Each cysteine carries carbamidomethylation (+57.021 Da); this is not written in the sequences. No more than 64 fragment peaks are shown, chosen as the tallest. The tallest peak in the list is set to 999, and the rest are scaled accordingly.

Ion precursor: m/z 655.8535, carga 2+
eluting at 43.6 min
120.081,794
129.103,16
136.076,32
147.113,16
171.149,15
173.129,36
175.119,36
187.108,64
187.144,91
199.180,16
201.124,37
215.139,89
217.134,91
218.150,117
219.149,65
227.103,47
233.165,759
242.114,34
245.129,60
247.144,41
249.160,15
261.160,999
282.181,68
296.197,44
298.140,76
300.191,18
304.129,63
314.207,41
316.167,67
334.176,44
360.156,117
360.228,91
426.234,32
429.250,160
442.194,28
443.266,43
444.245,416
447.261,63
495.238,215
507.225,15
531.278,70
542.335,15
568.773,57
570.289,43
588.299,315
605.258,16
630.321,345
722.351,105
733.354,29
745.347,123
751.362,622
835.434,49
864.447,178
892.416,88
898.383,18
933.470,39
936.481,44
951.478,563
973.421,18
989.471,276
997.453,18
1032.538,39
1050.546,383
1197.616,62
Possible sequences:
- IFVSIYGSPEAK (prob. 0.99)
Molecular formula: C62H95N13O18 | Calculated monoisotopic mass: 1309.6918 Da | Matched intensity: 75% | Protein match: Ribosome-binding factor A (rbfA, Q55625) | Location: 52-63 | Precursor neutral mass: 1309.692 Da
Peak assignments: b2 261.160, Imm-F 120.081, a2 233.165, y7 751.362, y9 951.478, y4 444.245, y10 1050.546, y6 588.299, y8 864.447, b4-H2O 429.250, y2 218.150, b3 360.228, internal-PEA 298.140, y5 531.278, internal-VSI-H2O 282.181, internal-FVS-H2O 316.167, internal-FV-CO 219.149, internal-VS 187.108, b4 447.261, y11 1197.616, internal-PE 227.103, internal-FVS 334.176, y6-H2O 570.289, internal-FV 247.144, y9-H2O 933.470, y10-H2O 1032.538, y2-NH3 201.124, internal-GSP 242.114, Imm-Y 136.076, y4-H2O 426.234, y7-H2O 733.354, internal-VSI 300.191, y1 147.113, y1-H2O 129.103, b5-H2O 542.335

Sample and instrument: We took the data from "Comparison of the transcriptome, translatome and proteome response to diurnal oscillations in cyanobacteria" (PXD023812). This one is from Synechocystis sp. PCC 6803 substr. GT-I. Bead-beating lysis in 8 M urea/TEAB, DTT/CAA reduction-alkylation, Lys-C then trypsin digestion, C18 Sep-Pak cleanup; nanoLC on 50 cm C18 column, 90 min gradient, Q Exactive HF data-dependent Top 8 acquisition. The sample: strain: PCC 6803 substrain GT-I; material: cells; medium: BG-11; setting: turbidostat photobioreactor, artificial day-night light regime, 7% CO2. Digest: trypsin. The spectra come from Q Exactive HF, and fragmentation was by HCD.